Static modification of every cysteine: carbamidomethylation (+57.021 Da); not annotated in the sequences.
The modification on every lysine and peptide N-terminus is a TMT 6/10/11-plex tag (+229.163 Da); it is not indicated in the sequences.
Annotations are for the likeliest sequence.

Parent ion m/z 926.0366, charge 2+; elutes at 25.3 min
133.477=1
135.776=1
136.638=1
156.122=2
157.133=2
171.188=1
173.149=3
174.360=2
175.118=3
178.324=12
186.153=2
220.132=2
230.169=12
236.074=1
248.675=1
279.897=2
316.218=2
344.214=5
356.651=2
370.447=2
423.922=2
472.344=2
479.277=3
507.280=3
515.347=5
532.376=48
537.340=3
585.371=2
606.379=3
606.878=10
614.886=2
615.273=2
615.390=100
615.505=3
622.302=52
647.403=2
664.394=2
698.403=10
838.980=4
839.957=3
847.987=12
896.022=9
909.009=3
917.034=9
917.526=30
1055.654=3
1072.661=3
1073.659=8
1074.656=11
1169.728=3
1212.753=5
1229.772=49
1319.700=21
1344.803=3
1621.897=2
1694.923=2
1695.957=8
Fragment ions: y6++ 615.390 | b3+ 622.302 | y6+ 1229.772 | y2+ 532.376 | p-NH3++ 917.526 | b7+ 1319.700 | tag ion 230.169 | int. DPQK 698.403 | y6-NH3++ 606.878 | p-H2O++ 917.034 | b1+ 344.214 | y2-NH3+ 515.347 | y6-NH3+ 1212.753 | b8++ 838.980 | b2+ 507.280 | int. PQKDK 1055.654 | a2+ 479.277 | y1+ 175.118 | y7+ 1344.803 | y6-H2O++ 606.379 | y7-NH3++ 664.394 | y3+ 647.403 | a1+ 316.218
Suggested sequence: NYDPQKDKR
Probability correct: 0.99
Close rivals: n/a
Modified residues: only the fixed ones; Molecular formula: C73[13C]12H138N19[15N]3O23; Theoretical neutral mass: 1850.0619 Da; Precursor mass error: -1.7 ppm; Share of listed intensity explained: 77%; Backbone bonds with an ion: 6 of 8; Protein: Large ribosomal subunit protein uL1 (RPL10A, P62906); Measured neutral mass: 1850.059 Da; Order taken from the database: P4-K6

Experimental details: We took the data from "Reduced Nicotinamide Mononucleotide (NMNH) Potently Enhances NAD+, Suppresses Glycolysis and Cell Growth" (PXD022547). Organism: Homo sapiens. Conditions of this sample: material: cultured cells. Digestion of the proteins employed trypsin. MS2 spectra: HCD, acquired on Orbitrap Fusion Lumos.